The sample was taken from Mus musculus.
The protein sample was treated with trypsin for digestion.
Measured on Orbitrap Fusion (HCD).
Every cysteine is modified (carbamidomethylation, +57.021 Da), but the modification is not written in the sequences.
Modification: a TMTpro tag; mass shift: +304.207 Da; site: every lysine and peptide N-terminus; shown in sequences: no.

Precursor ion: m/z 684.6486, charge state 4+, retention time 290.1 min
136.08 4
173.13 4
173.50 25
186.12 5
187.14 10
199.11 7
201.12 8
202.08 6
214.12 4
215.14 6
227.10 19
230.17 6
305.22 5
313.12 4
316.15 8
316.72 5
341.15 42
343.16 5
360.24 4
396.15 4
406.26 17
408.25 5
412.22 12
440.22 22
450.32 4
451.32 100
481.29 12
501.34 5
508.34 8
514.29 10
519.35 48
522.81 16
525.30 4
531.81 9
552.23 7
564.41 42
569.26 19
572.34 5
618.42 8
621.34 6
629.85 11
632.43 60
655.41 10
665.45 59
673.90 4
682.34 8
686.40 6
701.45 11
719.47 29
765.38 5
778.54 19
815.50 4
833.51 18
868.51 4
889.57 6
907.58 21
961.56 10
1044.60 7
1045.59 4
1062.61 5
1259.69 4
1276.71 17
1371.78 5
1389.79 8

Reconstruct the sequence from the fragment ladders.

The precursor appears at m/z 684.6486 with charge 4+; its neutral mass is 2734.565 Da.

Starting from water plus a proton (19.018), the y series reads from the C-terminus:
y1 451.32: +432.30 = K(+304.21)
y2 564.41: +113.09 = L/I
y3 665.45: +101.04 = T
y4 778.54: +113.09 = L/I
y5 907.58: +129.04 = E
Going from the last y ion to the whole peptide (MH+): 1827.99 = an open gap

b series, read from the N-terminus, starting from a proton (1.007):
b1 406.26: +405.25 = T with the terminal +304.21
b2 519.35: +113.09 = L/I
b3 632.43: +113.08 = L/I
b4 719.47: +87.04 = S
b5 833.51: +114.04 = N
b6 961.56: +128.05 = Q
b7 1062.61: +101.05 = T
b9 1276.71: +214.10 = perhaps D + V (order unknown)
b10 1389.79: +113.08 = L/I

Given the precursor mass, the b ion at 1389.79 and the y ion at 907.58 break bonds that are 439.21 apart: an open gap

That gives TLLSNQT{214.10}L{439.21}ELTLK; these steps do not settle the rest. Read L as L or I.

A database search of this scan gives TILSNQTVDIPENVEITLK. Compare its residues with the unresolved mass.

214.10 = VD (calculated 214.095)
439.21 = PENV (calculated 439.207)
Peptide mass: 2734.561 Da (calculated).

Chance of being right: 0.99
Fragment ions: 173.13 int LS-CO | 186.12 int NV-CO | 187.14 int IT-CO | 199.11 int PE-CO | 201.12 int LS | 202.08 int SN | 214.12 int NV | 215.14 int IT | 227.10 int PE | 305.22 intact tag | 316.15 int TVD | 341.15 int PEN | 343.16 int ENV | 406.26 b1 | 440.22 int PENV | 451.32 y1 | 501.34 b2-H2O | 519.35 b2 | 564.41 y2 | 569.26 int PENVE | 632.43 b3 | 665.45 y3 | 673.90 y9²⁺ | 682.34 int PENVEI | 701.45 b4-H2O | 719.47 b4 | 778.54 y4 | 815.50 b5-H2O | 833.51 b5 | 889.57 y5-H2O | 907.58 y5 | 961.56 b6 | 1044.60 b7-H2O | 1045.59 b7-NH3 | 1062.61 b7 | 1259.69 b9-NH3 | 1276.71 b9 | 1371.78 b10-H2O | 1389.79 b10